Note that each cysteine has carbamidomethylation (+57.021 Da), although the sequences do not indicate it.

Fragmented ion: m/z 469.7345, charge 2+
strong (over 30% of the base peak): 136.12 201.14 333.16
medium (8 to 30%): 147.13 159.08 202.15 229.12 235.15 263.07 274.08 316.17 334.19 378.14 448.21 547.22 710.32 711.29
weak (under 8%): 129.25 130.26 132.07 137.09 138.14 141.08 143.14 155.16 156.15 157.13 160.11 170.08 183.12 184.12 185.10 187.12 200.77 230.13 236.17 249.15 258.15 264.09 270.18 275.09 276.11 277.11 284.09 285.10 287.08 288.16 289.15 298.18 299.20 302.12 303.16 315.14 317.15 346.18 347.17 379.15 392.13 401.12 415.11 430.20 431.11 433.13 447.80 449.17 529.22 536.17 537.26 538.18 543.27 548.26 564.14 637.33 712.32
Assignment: DLYVDWK
Reliability: 0.99
Close rivals: n/a
Modifications: none
Formula: C45H63N9O13
Calculated mass: 937.4545 Da
Precursor error: -0.1 ppm
Explained intensity: 63%
Cleavages seen: 5 of 6
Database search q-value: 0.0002
Precursor neutral mass: 937.454 Da
Order not fixed by the main ion series: D1-L2
Assignments: [(147.13, "y1"), (333.16, "y2"), (448.21, "y3"), (547.22, "y4"), (274.08, "y4^2+"), (710.32, "y5"), (229.12, "b2"), (315.14, "y2-H2O"), (316.17, "y2-NH3"), (430.20, "y3-H2O"), (201.14, "a2"), (136.12, "immonium Y"), (159.08, "immonium W"), (449.17, "y3 13C"), (548.26, "y4 13C"), (711.29, "y5 13C")]

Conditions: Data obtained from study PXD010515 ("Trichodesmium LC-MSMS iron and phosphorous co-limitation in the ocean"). Species of origin: Trichodesmium erythraeum IMS101. Sample conditions: strain: IMS101. Enzymatic digestion was performed using trypsin. Spectra were acquired on Orbitrap Fusion. Fragments were measured at unit resolution, so match them within 0.5 m/z.